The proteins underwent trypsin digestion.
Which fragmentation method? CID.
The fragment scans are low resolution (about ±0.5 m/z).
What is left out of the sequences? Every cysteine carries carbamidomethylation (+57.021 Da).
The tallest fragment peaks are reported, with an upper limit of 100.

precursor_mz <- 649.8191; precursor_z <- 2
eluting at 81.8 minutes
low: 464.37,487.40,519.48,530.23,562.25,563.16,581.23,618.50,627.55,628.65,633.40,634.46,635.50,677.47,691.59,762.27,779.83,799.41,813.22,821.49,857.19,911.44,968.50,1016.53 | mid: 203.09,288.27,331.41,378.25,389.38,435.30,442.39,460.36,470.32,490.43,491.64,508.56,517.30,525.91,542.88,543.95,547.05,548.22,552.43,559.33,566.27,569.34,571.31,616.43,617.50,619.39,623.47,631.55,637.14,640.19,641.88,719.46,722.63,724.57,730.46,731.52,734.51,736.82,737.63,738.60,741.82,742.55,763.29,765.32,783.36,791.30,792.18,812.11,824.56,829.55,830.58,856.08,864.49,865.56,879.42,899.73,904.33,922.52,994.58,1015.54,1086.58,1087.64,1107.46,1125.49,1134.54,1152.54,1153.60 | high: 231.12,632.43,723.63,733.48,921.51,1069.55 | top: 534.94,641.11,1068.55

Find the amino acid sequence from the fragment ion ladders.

Converting the precursor at m/z 649.8191 (2+) to neutral mass gives 1297.624 Da.

Starting from water plus a proton (19.018), the y series reads from the C-terminus:
y? 331.41: +312.39 = a mass that would fit R + R
y? 460.36: +128.95 = E
y? 559.33: +98.97 = V
y? 733.48: +174.15 = a mass that would fit S + S
y? 864.49: +131.01 = M
y? 921.51: +57.02 = G
y? 1068.55: +147.04 = F
Final y -> MH+: 230.08 = a gap that could be D + D, or E + T, or M + V

Take a proton (1.007) as the start and read the b series from the N-terminus:
b2 231.12: +230.11 = a gap that could be D + D, or E + T, or M + V
b3 378.25: +147.13 = F
b4 435.30: +57.05 = G
b5 566.27: +130.97 = M
b? 968.50: +402.23 = residues left unassigned
b? 1152.54: +184.04 = a gap that could be A + L/I, or P + S
From the last b ion to the whole peptide (MH+, less water): 128.08 = K/Q

These steps get as far as (230.11 Da)FGM(174.15 Da)VE(184.04 Da)(K/Q), leaving the gaps open.

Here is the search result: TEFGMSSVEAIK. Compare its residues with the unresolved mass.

TE weighs 230.090, for the gap of 230.11.
SS weighs 174.064, for the gap of 174.15.
AI weighs 184.121, for the gap of 184.04.
The whole peptide comes to 1297.622 Da, against 1297.624 measured.

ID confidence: very strong
Ions assigned: {"203.09": "a2", "231.12": "b2", "331.41": "y3", "378.25": "b3", "435.30": "b4", "442.39": "y4-H2O", "460.36": "y4", "534.94": "y10++", "548.22": "b5-H2O", "559.33": "y5", "566.27": "b5", "641.11": "precursor-H2O++", "733.48": "y7", "734.51": "y7 M+1", "864.49": "y8", "865.56": "y8 M+1", "921.51": "y9", "922.52": "y9 M+1", "968.50": "b9", "1068.55": "y10", "1069.55": "y10 M+1", "1134.54": "b11-H2O", "1152.54": "b11", "1153.60": "b11 M+1"}